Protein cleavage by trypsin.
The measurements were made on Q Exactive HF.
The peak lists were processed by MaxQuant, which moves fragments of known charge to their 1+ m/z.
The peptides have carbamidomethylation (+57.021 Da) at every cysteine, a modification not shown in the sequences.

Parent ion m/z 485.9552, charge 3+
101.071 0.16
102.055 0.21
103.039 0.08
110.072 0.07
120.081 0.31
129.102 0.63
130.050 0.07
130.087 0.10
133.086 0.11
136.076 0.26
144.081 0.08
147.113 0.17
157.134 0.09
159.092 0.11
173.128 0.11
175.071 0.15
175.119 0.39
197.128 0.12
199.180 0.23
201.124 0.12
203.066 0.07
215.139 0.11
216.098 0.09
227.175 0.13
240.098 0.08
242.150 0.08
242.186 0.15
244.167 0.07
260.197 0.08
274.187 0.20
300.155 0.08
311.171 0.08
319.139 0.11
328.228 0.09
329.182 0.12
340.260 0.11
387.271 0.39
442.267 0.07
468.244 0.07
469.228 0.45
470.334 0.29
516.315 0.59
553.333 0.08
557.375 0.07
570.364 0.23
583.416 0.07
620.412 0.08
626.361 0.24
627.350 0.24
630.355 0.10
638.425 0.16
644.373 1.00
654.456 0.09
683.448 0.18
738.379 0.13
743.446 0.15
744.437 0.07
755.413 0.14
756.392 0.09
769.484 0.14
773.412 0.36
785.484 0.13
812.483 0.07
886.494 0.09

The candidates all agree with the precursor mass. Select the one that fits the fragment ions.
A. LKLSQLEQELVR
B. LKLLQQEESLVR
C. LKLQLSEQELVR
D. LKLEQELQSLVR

LKLSQLEQELVR (A). Looking at matched b and y ions, we get 11 for A, 4 for B, 9 for C and 4 for D.

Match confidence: 99%
Matched peaks:
m/z 101.071: immonium Q
m/z 102.055: immonium E
m/z 173.128: internal LS-CO
m/z 175.119: y1
m/z 201.124: internal LS
m/z 216.098: internal SQ
m/z 242.150: internal QL
m/z 242.186: b2
m/z 274.187: y2
m/z 311.171: internal LSQ-H2O
m/z 329.182: internal LSQ
m/z 387.271: y3
m/z 442.267: internal LSQL
m/z 516.315: y4
m/z 553.333: b5-NH3
m/z 570.364: b5
m/z 626.361: y5-H2O
m/z 627.350: y5-NH3
m/z 644.373: y5
m/z 683.448: b6
m/z 755.413: y6-H2O
m/z 756.392: y6-NH3
m/z 773.412: y6
m/z 812.483: b7
m/z 886.494: y7